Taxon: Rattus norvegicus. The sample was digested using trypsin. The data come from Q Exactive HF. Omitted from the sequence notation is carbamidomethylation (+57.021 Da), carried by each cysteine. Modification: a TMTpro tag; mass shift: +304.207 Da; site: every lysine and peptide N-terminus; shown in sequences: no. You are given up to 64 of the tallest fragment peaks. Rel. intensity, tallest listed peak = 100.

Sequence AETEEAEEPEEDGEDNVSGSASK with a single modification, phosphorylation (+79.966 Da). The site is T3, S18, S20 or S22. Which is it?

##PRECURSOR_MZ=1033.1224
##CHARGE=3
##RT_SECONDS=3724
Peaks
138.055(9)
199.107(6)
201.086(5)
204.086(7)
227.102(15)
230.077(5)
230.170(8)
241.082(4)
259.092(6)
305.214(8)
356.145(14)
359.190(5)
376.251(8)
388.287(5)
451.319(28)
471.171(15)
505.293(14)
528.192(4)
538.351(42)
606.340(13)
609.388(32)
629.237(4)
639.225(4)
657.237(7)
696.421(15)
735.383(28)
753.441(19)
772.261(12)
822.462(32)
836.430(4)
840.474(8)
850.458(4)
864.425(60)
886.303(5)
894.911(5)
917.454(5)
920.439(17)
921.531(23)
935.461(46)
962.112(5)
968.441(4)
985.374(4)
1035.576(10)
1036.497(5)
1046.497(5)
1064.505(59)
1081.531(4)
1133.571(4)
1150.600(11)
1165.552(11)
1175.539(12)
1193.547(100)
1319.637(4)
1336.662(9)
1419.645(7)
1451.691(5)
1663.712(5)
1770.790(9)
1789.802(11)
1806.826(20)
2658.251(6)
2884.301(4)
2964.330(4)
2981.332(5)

So it is S18: AETEEAEEPEEDGEDNVS[Phospho]GSASK. Take y4 at 696.421 and y5 at 753.441: this evidence fits S18 and not S20. It is S18, and not S22, that fits y2 at 538.351, y3 at 609.388 and y5 at 753.441. The ion evidence from b5 at 864.425, b7 at 1064.505 and b8 at 1193.547 matches a modified S18 and not a modification on T3.

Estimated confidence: 99%
Ion assignments: 451.319 y1; 538.351 y2; 609.388 y3; 696.421 y4; 753.441 y5; 920.439 y6; 376.251 b1; 505.293 b2; 606.340 b3; 735.383 b4; 864.425 b5; 935.461 b6; 1064.505 b7; 1193.547 b8; 1419.645 b10; 1663.712 b12; 822.462 y6-H3PO4; 921.531 y7-H3PO4; 1035.576 y8-H3PO4; 1150.600 y9-H3PO4; 1336.662 y11-H3PO4; 1451.691 y12-H3PO4; 1806.826 y15-H3PO4; 968.441 y16-H3PO4++; 917.454 b6-H2O; 1046.497 b7-H2O; 1175.539 b8-H2O; 836.430 a5; 1165.552 a8; 199.107 EP-CO internal; 201.086 EA internal; 227.102 EP internal; 230.077 DN internal; 241.082 EE-H2O internal; 259.092 EE internal; 356.145 EEP internal; 471.171 PEED internal; 528.192 PEEDG internal; 657.237 PEEDGE internal; 305.214 intact tag